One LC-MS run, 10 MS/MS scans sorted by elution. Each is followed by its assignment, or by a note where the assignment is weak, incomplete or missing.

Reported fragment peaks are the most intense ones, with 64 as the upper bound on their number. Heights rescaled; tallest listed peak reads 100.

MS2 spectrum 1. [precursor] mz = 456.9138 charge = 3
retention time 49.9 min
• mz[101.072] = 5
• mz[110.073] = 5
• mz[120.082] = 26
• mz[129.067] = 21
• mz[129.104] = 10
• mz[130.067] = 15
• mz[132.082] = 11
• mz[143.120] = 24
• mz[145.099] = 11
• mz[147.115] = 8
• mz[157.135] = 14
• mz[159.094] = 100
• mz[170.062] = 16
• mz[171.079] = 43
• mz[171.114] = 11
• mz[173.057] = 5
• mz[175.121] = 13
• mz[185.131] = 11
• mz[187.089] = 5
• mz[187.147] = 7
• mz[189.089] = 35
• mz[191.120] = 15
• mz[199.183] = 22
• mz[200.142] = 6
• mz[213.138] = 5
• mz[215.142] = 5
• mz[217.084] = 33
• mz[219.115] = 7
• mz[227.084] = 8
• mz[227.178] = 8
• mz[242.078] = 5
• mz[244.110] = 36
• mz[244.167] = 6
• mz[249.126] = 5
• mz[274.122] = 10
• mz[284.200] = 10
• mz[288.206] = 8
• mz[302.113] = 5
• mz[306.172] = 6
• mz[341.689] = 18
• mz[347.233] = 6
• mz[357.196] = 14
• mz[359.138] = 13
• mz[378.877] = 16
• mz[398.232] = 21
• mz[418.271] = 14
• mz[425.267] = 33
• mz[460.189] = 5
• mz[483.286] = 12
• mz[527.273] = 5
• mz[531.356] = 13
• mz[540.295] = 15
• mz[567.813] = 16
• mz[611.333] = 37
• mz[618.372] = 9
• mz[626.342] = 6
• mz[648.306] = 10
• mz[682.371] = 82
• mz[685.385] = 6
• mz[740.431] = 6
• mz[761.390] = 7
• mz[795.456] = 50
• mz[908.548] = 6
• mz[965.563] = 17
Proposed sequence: TDWGIIAADHLR with an M+1 precursor (99%)
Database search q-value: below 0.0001
Ions assigned:
159.094	immonium W
682.371	y6
795.456	y7
611.333	y5
244.110	int(WG)
189.089	a2
217.084	b2
425.267	y3
143.120	int(GI-CO)
199.183	int(II-CO)
398.232	y7(2+)
341.689	y6(2+)
965.563	y9
567.813	y10-NH3(2+)
540.295	y4
357.196	int(WGI)
157.135	int(IA-CO)
175.121	y1
359.138	int(DWG)
483.286	y9(2+)
185.131	int(IA)
171.114	int(GI)
284.200	int(GII)
227.178	int(II)
288.206	y2
306.172	y5(2+)
908.548	y8
110.073	immonium H
460.189	b4
213.138	y3(2+)

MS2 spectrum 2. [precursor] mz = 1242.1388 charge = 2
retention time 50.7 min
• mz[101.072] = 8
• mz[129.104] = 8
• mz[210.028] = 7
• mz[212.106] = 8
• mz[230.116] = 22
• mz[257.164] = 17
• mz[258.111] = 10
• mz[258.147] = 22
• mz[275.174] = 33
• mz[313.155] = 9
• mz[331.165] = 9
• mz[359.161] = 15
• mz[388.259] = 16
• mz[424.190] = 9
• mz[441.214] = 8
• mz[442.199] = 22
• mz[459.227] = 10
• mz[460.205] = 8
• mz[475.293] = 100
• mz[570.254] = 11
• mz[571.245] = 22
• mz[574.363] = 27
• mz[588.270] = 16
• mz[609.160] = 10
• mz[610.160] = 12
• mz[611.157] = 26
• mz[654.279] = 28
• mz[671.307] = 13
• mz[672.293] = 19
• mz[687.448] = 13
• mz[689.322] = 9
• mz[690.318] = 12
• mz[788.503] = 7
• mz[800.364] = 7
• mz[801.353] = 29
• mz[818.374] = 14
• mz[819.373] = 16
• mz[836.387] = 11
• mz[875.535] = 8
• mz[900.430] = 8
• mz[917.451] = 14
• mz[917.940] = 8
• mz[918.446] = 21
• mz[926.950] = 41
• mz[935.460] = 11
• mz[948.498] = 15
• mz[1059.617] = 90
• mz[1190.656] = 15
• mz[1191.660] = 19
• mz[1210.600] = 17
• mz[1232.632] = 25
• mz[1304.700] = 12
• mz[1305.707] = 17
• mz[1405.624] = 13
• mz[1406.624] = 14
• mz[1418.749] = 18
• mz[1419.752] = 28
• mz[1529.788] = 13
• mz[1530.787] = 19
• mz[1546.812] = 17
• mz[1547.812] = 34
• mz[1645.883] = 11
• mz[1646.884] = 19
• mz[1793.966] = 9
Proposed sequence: QTTQETFVQNNMPSSTLVSIQK with an M+2 precursor (99%)
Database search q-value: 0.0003
Ions assigned:
475.293	y4
1059.617	y10
1547.812	y14 13C
275.174	y2
1419.752	y13 13C
574.363	y5
1232.632	p-NH3(2+)
230.116	b2
571.245	b5-NH3
258.147	y2-NH3
442.199	b4-NH3
918.446	b8-H2O 13C
1191.660	y11 13C
1530.787	y14-NH3 13C
1646.884	y15 13C
672.293	b6-NH3
1418.749	y13
1305.707	y12 13C
257.164	y2-H2O
1546.812	y14
819.373	b7-NH3
588.270	b5
388.259	y3
1190.656	y11
359.161	int(TQE)
818.374	b7-H2O
917.451	b8-H2O
1406.624	b12-NH3 13C
1405.624	b12-NH3
1529.788	y14-NH3
687.448	y6
671.307	b6-H2O
1304.700	y12
836.387	b7
935.460	b8
1645.883	y15
570.254	b5-H2O
258.111	int(QE)
459.227	b4
331.165	b3
313.155	b3-H2O
689.322	b6
129.104	y1-H2O
441.214	b4-H2O
212.106	b2-H2O
101.072	a1
875.535	y8
788.503	y7

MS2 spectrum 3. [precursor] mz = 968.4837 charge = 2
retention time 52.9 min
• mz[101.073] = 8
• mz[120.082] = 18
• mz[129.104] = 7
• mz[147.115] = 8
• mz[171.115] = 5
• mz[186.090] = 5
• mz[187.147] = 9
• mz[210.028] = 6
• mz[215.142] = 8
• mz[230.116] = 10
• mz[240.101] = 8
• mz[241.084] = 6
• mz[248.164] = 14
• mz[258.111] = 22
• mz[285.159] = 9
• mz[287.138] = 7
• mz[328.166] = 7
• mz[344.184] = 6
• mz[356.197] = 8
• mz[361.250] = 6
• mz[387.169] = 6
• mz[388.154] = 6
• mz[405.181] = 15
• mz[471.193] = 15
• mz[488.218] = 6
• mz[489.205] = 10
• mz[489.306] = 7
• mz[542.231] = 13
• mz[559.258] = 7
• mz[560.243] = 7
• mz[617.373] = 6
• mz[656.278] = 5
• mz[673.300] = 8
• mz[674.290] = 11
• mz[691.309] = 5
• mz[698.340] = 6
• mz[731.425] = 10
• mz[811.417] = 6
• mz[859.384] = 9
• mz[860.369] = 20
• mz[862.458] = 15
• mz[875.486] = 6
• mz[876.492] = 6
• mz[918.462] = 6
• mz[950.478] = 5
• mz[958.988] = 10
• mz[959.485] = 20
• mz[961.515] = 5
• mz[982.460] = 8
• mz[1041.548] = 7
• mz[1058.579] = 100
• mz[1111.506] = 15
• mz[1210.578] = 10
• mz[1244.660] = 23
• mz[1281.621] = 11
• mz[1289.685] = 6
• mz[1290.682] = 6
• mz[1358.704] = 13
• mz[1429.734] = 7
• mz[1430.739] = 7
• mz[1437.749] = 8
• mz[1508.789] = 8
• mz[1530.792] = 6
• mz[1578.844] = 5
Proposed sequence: QEFTANWPVMNQQITK with an M+1 precursor (99%)
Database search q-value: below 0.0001
Ions assigned:
1058.579	y9
1244.660	y10
258.111	b2
860.369	b7-NH3
959.485	p-NH3(2+)
120.082	immonium F
862.458	y7
405.181	b3
248.164	y2
1358.704	y11
674.290	b6-NH3
958.988	p-H2O(2+)
230.116	a2
489.205	b4-NH3
187.147	int(IT-CO)
859.384	b7-H2O
147.115	y1
215.142	int(IT)
240.101	b2-H2O
101.073	a1
673.300	b6-H2O
560.243	b5-NH3
287.138	int(TAN)
559.258	b5-H2O
129.104	y1-H2O
489.306	y4
1430.739	y12 13C
1041.548	y9-NH3
1429.734	y12
617.373	y5
361.250	y3
698.340	int(PVMNQQ)
387.169	b3-H2O
388.154	b3-NH3
1530.792	y13
488.218	b4-H2O
241.084	b2-NH3
691.309	b6
186.090	int(AN)
961.515	y8

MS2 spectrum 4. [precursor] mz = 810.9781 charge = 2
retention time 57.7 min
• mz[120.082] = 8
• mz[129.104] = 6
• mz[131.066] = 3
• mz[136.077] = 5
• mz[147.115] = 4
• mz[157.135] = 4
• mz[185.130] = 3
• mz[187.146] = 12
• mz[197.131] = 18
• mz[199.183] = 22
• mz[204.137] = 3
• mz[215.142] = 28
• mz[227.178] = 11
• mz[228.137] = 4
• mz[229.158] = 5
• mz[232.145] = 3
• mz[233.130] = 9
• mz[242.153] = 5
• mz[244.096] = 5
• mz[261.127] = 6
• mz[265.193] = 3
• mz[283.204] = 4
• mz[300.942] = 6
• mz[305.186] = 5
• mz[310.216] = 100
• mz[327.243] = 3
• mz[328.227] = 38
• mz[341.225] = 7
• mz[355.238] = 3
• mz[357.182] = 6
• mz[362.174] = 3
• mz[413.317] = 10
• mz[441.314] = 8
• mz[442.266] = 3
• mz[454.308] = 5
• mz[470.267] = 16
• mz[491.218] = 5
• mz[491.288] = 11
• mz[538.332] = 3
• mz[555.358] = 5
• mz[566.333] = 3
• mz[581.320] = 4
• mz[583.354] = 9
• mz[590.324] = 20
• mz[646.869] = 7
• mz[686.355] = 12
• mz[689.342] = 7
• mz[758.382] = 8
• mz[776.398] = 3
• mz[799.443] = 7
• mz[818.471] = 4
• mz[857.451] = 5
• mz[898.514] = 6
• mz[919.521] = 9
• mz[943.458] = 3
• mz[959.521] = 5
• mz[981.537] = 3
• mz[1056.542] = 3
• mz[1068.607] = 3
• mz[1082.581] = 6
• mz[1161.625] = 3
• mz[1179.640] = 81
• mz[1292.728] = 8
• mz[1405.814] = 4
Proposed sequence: ITILPYTEVVSVTGK with an M+1 precursor (99%)
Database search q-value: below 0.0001
Ions assigned:
310.216	b3-H2O
1179.640	y11
328.227	b3
215.142	b2
199.183	int(IL-CO)
590.324	y11(2+)
197.131	b2-H2O
187.146	a2
227.178	int(IL)
491.288	y5
413.317	a4
919.521	y9
233.130	int(PY-CO)
1292.728	y12
441.314	b4
646.869	y12(2+)
129.104	y1-H2O
261.127	int(PY)
1082.581	y10
305.186	y3
491.218	int(PYTE)
136.077	immonium Y
147.115	y1
581.320	y11-H2O(2+)
818.471	y8
1405.814	y13
362.174	int(PYT)
1161.625	y11-H2O
204.137	y2

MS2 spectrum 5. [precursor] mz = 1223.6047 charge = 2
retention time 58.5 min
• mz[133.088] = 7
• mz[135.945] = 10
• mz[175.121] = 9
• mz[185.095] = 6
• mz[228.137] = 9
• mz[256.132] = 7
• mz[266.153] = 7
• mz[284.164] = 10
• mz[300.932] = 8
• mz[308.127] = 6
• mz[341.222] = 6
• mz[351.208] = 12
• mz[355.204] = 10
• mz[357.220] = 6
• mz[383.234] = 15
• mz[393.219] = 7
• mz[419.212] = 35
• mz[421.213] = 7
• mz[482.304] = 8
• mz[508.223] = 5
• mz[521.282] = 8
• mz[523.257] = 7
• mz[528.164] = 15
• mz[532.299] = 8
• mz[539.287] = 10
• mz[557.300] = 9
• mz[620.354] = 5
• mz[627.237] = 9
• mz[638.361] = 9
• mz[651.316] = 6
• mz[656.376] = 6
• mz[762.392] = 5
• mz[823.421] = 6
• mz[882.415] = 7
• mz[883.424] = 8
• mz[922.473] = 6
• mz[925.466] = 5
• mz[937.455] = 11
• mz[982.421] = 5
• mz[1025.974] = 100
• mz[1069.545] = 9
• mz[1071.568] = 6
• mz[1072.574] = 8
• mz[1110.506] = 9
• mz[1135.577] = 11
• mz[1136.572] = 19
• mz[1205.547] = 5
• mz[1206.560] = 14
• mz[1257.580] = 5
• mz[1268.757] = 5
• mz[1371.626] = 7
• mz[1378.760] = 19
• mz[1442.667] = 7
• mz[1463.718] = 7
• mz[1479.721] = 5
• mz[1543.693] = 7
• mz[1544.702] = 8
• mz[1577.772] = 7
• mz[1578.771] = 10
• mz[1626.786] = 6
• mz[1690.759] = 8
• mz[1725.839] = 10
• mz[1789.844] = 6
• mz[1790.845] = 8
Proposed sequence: TTAPSVVVFTANFGDDYQLPM(+15.99)R with an M+1 precursor (90%)
Ions assigned:
419.212	y3
383.234	int(PSVV)
355.204	int(APSV)
1725.839	y15-CH4SO
284.164	int(PSV)
539.287	b6-H2O
1110.506	y9
175.121	y1
638.361	b7-H2O
557.300	b6
1690.759	y14
1544.702	y13 13C
1790.845	y15 13C
532.299	y4
482.304	int(PSVVV)
1371.626	y11
266.153	int(PSV-H2O)
1442.667	y12
1543.693	y13
256.132	b3-H2O
823.421	y6
185.095	b2-H2O
656.376	b7
1789.844	y15
1257.580	y10

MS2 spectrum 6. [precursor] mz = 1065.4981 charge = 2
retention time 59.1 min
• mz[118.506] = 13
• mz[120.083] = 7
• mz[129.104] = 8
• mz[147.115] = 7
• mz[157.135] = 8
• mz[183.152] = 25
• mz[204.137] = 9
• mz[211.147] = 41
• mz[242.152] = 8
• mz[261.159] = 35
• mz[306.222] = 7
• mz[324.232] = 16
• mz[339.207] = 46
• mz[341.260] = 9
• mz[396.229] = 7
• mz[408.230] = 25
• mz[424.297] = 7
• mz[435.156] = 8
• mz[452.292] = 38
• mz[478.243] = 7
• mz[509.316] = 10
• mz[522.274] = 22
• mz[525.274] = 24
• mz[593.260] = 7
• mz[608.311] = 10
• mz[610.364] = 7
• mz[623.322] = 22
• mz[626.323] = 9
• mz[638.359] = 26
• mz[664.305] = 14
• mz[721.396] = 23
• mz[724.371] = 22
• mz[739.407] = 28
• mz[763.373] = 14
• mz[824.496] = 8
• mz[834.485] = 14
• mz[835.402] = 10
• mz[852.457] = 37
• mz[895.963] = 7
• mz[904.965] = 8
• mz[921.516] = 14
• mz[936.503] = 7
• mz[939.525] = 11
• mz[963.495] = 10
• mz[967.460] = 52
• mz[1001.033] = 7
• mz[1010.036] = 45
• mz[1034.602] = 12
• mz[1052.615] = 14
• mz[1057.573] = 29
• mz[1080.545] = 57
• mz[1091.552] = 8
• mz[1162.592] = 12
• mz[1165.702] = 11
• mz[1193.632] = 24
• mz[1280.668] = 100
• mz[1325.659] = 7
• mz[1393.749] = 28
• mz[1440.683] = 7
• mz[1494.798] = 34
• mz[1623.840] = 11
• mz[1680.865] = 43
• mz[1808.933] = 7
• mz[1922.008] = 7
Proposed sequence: ALN(+0.98)GFDADYAQTVVADMAEK (80%) / something unlisted (20%)
Ions assigned:
664.305	y6
763.373	y7
1162.592	y11
963.495	y9
1091.552	y10
129.104	y1-H2O
157.135	a2
147.115	y1
478.243	y4
120.083	immonium F
1440.683	y13
1325.659	y12

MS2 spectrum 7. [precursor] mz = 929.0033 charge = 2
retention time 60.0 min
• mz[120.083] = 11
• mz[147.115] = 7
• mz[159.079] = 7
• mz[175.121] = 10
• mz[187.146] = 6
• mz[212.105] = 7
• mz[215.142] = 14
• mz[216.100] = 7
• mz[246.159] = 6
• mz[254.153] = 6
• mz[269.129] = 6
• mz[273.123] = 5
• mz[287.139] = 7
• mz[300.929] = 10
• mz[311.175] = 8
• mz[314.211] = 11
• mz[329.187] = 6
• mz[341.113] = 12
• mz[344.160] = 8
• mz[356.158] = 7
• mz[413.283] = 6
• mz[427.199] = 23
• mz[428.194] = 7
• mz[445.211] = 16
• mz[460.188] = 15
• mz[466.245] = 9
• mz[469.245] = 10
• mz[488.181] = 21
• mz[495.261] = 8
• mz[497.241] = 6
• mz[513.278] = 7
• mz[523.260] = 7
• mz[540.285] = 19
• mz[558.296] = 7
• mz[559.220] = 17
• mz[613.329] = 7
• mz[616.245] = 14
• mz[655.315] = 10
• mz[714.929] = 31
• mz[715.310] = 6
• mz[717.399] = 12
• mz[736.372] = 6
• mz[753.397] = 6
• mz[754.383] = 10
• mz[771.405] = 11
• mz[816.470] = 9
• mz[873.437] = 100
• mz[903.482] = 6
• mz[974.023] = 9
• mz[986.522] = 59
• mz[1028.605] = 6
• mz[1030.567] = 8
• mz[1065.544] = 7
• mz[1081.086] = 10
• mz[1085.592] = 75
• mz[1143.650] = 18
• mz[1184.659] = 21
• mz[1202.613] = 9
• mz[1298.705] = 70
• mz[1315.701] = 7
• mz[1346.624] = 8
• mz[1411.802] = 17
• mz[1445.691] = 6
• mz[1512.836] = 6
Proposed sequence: ASANTINVVLPYFGYAR with an M+1 precursor (99%)
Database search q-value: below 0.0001
Ions assigned:
873.437	y7
1085.592	y9
1298.705	y11
986.522	y8
427.199	b5-H2O
1184.659	y10
540.285	b6-H2O
1411.802	y12
445.211	b5
215.142	int(TI)
120.083	immonium F
771.405	b8
175.121	y1
655.315	b7-NH3
754.383	b8-NH3
466.245	y4
344.160	b4
311.175	int(NTI-H2O)
287.139	int(ANT)
159.079	b2
216.100	int(NT)
212.105	b3-H2O
558.296	b6
329.187	int(NTI)
187.146	int(TI-CO)
246.159	y2
269.129	int(ANT-H2O)
753.397	b8-H2O
1512.836	y13
273.123	int(SAN)

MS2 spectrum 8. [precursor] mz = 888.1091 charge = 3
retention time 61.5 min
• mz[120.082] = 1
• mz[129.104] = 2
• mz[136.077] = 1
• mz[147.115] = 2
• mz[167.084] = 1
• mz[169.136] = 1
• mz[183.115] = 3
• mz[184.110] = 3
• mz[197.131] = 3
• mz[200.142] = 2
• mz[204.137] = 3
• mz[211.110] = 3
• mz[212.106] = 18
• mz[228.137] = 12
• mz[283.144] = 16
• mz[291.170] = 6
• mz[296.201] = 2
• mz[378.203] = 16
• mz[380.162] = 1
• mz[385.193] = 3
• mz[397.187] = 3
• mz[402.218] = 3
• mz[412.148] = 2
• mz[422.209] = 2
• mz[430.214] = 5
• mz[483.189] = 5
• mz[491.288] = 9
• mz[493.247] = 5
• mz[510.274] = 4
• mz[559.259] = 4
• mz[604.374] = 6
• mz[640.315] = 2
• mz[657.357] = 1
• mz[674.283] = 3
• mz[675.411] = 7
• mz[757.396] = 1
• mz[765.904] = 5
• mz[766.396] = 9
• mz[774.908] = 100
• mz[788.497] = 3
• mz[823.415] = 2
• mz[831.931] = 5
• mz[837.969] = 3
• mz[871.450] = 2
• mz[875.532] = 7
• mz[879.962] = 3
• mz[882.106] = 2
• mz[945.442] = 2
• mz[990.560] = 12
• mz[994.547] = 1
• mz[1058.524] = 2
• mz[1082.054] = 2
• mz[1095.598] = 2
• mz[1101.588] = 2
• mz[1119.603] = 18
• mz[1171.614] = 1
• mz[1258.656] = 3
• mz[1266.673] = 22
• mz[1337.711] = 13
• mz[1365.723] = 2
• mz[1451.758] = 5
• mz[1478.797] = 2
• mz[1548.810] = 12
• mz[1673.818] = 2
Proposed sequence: QADNAFQETVAEVYTSYQAELKR with an M+1 precursor (55%) / something unlisted (45%)
Ions assigned:
483.189	b5-NH3
1258.656	y10
1095.598	y9
200.142	y3-NH3(2+)
882.106	p-NH3(3+)
412.148	b4-NH3
136.077	immonium Y
120.082	immonium F
994.547	y8

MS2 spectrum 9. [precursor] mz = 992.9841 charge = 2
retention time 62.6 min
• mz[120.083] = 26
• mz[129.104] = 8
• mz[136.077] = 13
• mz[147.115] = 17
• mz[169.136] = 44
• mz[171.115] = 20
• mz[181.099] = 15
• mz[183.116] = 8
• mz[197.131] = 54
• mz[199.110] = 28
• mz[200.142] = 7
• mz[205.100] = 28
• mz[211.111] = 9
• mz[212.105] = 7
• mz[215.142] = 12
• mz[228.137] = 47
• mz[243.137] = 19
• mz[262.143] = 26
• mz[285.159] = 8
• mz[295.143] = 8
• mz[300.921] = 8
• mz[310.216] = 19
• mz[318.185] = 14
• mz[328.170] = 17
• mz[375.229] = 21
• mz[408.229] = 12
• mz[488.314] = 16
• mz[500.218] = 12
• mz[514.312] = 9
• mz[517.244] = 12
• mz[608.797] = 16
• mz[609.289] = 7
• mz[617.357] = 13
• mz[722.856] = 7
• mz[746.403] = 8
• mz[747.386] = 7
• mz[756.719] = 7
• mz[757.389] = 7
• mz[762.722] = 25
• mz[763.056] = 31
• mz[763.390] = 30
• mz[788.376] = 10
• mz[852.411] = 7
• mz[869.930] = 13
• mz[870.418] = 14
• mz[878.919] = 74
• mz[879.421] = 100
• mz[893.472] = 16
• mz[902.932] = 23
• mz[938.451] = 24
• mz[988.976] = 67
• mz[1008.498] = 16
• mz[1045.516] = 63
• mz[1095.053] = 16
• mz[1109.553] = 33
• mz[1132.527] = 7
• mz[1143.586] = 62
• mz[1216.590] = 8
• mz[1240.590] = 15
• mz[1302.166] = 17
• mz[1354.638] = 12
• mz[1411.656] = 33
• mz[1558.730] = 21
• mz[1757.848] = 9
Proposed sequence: INPTFGNMTDFEELLDK with an M+1 precursor (99%)
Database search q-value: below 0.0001
Ions assigned:
879.421	y15(2+) 13C
878.919	y15(2+)
228.137	b2
1411.656	y12
1109.553	y9
120.083	immonium F
262.143	y2
1558.730	y13
375.229	y3
147.115	y1
488.314	y4
893.472	y7
1008.498	y8
1240.590	y10
617.357	y5
408.229	b4-H2O
517.244	int(PTFGN)
1354.638	y11
211.111	b2-NH3
746.403	y6
129.104	y1-H2O
200.142	a2

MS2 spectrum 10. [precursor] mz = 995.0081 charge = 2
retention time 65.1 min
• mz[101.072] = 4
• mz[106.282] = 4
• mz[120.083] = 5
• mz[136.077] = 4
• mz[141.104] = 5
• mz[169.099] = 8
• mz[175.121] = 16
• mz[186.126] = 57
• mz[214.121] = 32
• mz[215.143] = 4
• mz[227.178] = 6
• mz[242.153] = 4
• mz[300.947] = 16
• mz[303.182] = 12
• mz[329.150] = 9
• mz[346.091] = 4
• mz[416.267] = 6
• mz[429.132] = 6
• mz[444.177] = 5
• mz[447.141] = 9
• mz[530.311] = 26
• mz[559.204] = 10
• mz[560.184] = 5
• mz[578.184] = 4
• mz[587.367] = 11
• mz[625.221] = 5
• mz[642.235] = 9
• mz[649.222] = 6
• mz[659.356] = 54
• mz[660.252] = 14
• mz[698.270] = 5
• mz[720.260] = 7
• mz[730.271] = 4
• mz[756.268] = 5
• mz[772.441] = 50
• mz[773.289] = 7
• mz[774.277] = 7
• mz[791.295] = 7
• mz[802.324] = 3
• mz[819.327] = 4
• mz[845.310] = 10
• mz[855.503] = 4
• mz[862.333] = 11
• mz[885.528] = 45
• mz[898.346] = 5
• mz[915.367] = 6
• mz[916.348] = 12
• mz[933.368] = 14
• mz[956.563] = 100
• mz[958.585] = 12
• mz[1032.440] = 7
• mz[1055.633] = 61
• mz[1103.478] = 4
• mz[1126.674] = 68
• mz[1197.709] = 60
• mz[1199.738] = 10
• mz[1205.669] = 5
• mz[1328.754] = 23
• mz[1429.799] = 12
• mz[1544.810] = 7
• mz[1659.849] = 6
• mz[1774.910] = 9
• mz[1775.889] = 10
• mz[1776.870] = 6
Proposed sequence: NVDDDTMAAVALIENLQR with an M+1 precursor (99%)
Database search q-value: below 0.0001
Ions assigned:
956.563	y8
1126.674	y10
1055.633	y9
1197.709	y11
186.126	a2
659.356	y5
772.441	y6
885.528	y7
214.121	b2
530.311	y4
1328.754	y12
175.121	y1
933.368	b9
660.252	b6
303.182	y2
916.348	b9-NH3
1429.799	y13
862.333	b8
559.204	b5
845.310	b8-NH3
447.141	int(DDDT)
329.150	b3
642.235	b6-H2O
773.289	b7-H2O
791.295	b7
1032.440	b10
774.277	b7-NH3
1544.810	y14
416.267	y3
1659.849	y15
227.178	int(LI)
915.367	b9-H2O
444.177	b4
242.153	int(LQ)
346.091	int(DDD)
101.072	immonium Q
1103.478	b11

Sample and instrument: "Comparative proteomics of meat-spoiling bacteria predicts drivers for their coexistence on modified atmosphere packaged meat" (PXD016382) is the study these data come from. Sample conditions: material: bacterial cells; medium: meat simulation medium; time: exponential growth phase. Digestion was done with trypsin. Run on Q Exactive HF-X, fragmented with HCD.